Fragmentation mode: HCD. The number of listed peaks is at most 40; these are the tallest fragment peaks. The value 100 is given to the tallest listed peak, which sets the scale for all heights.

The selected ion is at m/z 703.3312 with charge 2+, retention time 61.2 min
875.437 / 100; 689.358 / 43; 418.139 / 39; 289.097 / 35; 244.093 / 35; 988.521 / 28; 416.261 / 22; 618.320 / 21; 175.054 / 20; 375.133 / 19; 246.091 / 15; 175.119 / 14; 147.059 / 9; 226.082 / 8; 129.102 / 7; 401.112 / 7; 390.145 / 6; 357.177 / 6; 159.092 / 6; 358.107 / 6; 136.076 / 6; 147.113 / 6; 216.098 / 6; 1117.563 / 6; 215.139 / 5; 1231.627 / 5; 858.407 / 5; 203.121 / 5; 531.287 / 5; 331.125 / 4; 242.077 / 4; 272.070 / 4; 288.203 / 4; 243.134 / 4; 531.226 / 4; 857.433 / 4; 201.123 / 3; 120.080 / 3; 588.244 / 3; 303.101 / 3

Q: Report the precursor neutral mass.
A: That works out to 1404.648 Da: (m/z − 1.00728) × 2.

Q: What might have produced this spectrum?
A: [+43.0058]-MNEIWASDQIR
Match confidence: 0.99

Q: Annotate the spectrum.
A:
y7 875.44
y6 689.36
b3 418.14
b2 289.10
int. NE 244.09
y8 988.52
y3 416.26
y5 618.32
b1 175.05
y1 175.12
a1 147.06
int. NE-H2O 226.08
b3-NH3 401.11
a3 390.15
int. NEI 357.18
imm W 159.09
int. NE-CO 216.10
y9 1117.56
int. EI-CO 215.14
y7-NH3 858.41
y4 531.29
int. SDQ 331.13
b2-NH3 272.07
y2 288.20
int. EI 243.13
b4 531.23
y7-H2O 857.43

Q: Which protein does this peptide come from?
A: Trifunctional enzyme subunit alpha, mitochondrial (HADHA, P40939), residues 76 to 86.

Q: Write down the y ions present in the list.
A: y1, y2, y3, y4, y5, y6, y7, y8 and y9.

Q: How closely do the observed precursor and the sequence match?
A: That is an error of +1.6 ppm, since the calculated m/z is 703.3301.

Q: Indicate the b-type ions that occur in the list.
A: b1, b2, b3 and b4.